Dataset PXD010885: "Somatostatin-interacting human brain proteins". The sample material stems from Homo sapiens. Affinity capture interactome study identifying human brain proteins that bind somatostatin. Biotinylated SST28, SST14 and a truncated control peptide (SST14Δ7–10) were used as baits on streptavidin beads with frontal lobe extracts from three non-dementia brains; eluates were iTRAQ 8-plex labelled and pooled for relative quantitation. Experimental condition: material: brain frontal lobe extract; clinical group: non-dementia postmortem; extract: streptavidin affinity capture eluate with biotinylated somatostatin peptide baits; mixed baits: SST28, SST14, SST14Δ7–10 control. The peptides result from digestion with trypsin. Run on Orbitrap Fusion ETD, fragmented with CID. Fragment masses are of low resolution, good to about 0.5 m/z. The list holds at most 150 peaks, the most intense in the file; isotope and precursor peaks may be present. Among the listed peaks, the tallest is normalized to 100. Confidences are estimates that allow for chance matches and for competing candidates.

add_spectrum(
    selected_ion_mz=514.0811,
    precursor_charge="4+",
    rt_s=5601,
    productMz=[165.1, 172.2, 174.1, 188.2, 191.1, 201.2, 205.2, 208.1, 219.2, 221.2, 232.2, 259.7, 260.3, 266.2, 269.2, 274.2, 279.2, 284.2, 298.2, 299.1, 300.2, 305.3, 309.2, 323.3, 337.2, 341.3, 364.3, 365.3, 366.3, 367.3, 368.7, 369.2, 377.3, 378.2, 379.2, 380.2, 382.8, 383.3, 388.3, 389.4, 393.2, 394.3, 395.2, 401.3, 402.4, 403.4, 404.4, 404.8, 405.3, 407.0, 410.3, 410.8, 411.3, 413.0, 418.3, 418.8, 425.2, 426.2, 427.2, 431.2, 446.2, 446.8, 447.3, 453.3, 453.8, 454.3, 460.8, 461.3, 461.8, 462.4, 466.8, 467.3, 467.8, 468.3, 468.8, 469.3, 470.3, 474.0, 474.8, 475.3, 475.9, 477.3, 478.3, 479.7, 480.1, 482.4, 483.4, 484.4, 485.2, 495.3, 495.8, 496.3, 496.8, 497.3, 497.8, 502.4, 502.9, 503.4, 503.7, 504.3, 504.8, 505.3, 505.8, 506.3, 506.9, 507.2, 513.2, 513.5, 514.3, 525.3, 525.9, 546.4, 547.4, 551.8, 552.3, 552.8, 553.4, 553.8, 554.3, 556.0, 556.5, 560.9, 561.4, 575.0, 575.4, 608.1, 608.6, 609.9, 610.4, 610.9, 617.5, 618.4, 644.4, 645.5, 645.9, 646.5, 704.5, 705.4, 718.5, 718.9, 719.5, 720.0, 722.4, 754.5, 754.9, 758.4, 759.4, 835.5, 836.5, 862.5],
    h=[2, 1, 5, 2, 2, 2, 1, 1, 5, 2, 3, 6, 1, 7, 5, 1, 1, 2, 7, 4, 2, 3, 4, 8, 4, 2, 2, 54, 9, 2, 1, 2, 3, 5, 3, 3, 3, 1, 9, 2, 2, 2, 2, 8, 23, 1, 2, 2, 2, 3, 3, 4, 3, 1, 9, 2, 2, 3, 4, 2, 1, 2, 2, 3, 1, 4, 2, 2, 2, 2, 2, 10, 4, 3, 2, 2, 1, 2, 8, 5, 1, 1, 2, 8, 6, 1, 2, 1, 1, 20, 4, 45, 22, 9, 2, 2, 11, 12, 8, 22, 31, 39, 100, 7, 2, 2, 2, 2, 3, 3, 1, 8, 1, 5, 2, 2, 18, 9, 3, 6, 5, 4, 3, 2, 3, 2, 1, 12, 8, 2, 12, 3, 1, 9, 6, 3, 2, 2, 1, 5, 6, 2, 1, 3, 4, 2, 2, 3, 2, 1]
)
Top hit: K(+304.21)IAFAITAIK(+304.21)GVGR [0.95]
Modifications: an iTRAQ 8-plex tag on K1 and an iTRAQ 8-plex tag on K10; Molecular formula: C81[13C]14H165N25[15N]2O22; Protein match: Small ribosomal subunit protein uS13 (RPS18, P62269); Location: 25-38; Measured neutral mass: 2052.295 Da; Order taken from the database: K1-I2, I9-K10, G11-V12, G13-R14
What each peak is: 232.2 y2, 388.3 y4, 389.4 y4+i, 418.3 b5^2, 467.3 y6^2, 479.7 y11^3, 502.9 y7^2, 546.4 b2, 547.4 b2+i, 553.4 y8^2, 609.9 y9^2, 617.5 b3 or b9^2, 645.5 y10^2, 835.5 b5, 836.5 b5+i